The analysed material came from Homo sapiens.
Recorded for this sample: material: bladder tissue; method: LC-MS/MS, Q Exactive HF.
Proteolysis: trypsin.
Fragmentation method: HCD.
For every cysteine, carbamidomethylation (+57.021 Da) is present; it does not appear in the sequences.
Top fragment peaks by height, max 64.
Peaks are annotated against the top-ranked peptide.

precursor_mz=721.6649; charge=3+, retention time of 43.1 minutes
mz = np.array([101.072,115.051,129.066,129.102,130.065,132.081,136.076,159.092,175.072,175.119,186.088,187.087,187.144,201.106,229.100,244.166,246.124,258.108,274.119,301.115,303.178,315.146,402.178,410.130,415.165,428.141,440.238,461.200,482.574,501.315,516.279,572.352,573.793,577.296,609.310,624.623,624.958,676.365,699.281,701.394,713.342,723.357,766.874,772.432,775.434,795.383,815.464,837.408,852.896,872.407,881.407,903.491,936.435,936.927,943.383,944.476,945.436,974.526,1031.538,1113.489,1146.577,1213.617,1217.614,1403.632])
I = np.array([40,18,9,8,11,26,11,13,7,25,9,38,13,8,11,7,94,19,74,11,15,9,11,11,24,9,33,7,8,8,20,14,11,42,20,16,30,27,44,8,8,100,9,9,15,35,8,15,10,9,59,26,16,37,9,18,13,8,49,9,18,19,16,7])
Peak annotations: y1 175.119, y2 303.178, y3 440.238, y4 577.296, y5 676.365, y6 775.434, y8 903.491, y9 974.526, y10++ 516.279, y11 1146.577, y11++ 573.793, y12 1217.614, y12++ 609.310, y14++ 723.357, y15++ 766.874, y16++ 795.383, y17++ 852.896, y18++ 881.407, y19++ 945.436, b2 274.119, b3 402.178, y18-H2O++ 872.407, y19-H2O++ 936.435, y19-NH3++ 936.927, a2 246.124, int. GA 129.066, int. QG 186.088, int. PM-CO 201.106, int. PM 229.100, int. QGD 301.115, int. WQ 315.146, int. PMAN(+0.98) 415.165, imm. Q 101.072, imm. W 159.092
Rank 1: SWQGDGSPMAN(+0.98)GAGAVVHHQR
Confidence: 99%
Other contenders: none
Bond coverage: 17 of 20 | From protein: Epsin-3 (EPN3, Q9H201) | Residues: 258-278 | Species: Homo sapiens | Order not fixed by the main ion series: S1-W2, P8-M9, G14-A15